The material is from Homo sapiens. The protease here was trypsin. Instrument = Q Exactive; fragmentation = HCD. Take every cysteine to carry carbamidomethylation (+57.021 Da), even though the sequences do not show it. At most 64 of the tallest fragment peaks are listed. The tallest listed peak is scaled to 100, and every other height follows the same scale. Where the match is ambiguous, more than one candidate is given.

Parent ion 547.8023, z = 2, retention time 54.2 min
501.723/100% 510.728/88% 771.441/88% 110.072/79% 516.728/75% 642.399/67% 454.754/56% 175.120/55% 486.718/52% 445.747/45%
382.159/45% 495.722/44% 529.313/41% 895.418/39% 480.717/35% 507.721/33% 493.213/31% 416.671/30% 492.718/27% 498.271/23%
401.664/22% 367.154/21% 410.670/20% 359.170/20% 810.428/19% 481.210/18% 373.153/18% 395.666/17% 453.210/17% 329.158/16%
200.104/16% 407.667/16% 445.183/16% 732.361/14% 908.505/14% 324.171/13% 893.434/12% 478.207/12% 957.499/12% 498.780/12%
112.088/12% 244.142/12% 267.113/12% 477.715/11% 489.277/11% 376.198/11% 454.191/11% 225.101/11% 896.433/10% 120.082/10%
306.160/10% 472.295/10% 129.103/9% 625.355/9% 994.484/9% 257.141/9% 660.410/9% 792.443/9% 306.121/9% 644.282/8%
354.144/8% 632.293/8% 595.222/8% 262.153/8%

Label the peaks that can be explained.
y1+ 175.120, y4+ 472.295, y5+ 529.313, y6+ 642.399, y7+ 771.441, y8+ 908.505, y8++ 454.754, y9++ 498.271, b3+ 324.171, b4+ 453.210, y8-H2O++ 445.747, b3-H2O+ 306.160, int SHE 354.144, Imm-H 110.072, Imm-R-NH3 112.088

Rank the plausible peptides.
VSHELGPSLR
Conf.: 0.99
Lower-ranked matches: none close

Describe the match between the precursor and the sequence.
A theoretical m/z of 547.8013 puts the error at +1.9 ppm.

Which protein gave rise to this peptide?
ATP-dependent RNA helicase DHX30 (DHX30, Q7L2E3), residues 503 to 512.

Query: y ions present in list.
y1, y4, y5, y6, y7, y8 and y9.

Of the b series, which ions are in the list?
b3 and b4.